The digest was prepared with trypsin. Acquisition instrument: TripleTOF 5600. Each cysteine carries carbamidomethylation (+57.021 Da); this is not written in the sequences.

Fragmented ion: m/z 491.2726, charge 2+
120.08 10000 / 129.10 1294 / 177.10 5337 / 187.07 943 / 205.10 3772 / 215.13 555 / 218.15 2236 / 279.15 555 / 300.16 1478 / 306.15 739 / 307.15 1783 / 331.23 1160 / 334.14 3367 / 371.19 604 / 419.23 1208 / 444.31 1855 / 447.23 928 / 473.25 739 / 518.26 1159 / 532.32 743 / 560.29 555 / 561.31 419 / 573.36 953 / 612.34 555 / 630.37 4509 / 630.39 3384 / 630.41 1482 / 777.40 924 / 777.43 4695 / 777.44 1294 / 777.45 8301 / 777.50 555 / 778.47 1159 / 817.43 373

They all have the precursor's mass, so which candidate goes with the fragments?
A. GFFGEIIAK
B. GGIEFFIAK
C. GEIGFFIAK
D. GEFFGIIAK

Option A: GFFGEIIAK.

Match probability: 0.99
Fragment annotation:
| m/z | ion |
|---|---|
| 120.08 | imm. F |
| 177.10 | a2 |
| 205.10 | b2 |
| 218.15 | y2 |
| 300.16 | int GEI |
| 331.23 | y3 |
| 334.14 | int FGE |
| 444.31 | y4 |
| 573.36 | y5 |
| 630.39 | y6 |
| 777.45 | y7 |
| 817.43 | b8-H2O |